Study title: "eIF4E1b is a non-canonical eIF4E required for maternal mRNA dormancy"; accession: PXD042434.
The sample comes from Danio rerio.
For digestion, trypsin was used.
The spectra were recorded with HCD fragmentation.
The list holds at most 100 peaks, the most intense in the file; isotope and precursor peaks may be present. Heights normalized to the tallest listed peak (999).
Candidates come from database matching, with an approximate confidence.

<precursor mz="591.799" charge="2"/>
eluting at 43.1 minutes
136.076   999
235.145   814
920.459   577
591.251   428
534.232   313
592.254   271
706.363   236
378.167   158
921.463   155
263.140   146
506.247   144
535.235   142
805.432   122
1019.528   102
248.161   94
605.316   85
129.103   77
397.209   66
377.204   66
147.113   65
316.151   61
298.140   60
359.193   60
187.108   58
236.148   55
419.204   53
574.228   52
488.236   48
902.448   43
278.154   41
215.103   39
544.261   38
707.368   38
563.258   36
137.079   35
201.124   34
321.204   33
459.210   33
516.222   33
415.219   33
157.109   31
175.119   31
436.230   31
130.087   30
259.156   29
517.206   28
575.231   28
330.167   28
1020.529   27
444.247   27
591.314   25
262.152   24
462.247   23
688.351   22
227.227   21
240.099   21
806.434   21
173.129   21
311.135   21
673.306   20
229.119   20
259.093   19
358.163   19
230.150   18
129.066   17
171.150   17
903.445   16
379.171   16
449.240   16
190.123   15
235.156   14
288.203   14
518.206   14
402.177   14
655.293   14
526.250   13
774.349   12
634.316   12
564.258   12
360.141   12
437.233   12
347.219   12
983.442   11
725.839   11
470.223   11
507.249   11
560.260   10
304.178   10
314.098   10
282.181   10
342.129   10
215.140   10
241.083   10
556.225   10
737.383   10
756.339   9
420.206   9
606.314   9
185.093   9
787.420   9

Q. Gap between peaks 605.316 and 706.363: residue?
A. The step is 101.047; threonine (T) has residue mass 101.048 and matches it.

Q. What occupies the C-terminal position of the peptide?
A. Lysine, K.

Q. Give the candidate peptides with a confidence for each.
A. YVDVTVEETK, very high, 99%

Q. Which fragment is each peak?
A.
- y_1, 147.113
- y_2, 248.161
- y_3, 377.204
- y_4, 506.247
- y_5, 605.316
- y_6, 706.363
- y_7, 805.432
- y_8, 920.459
- y_9, 1019.528
- b_2, 263.140
- b_3, 378.167
- y_1-18, 129.103
- y_1-17, 130.087
- y_2-18, 230.150
- y_3-18, 359.193
- y_4-18, 488.236
- y_6-18, 688.351
- y_7-18, 787.420
- y_8-18, 902.448
- a_2, 235.145
- internal VT-28, 173.129
- internal VD-28, 187.108
- internal VT, 201.124
- internal VD, 215.103
- internal VE, 229.119
- internal EE-18, 241.083
- internal EE, 259.093
- internal DVT-18, 298.140
- internal DVT, 316.151
- internal TVE, 330.167
- internal EET-18, 342.129
- internal VEE, 358.163
- internal EET, 360.141
- internal VDVT, 415.219
- internal TVEE, 459.210
- immonium Y, 136.076
- immonium Y isotope, 137.079
- a_2 isotope, 236.148
- b_3 isotope, 379.171
- y_4 isotope, 507.249
- y_5 isotope, 606.314
- y_6 isotope, 707.368
- y_7 isotope, 806.434
- y_8-18 isotope, 903.445
- y_8 isotope, 921.463
- y_9 isotope, 1020.529

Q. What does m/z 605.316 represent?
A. Assignment for m/z 605.316: y_5, i.e. the last 5 residues (VEETK), charge 1+.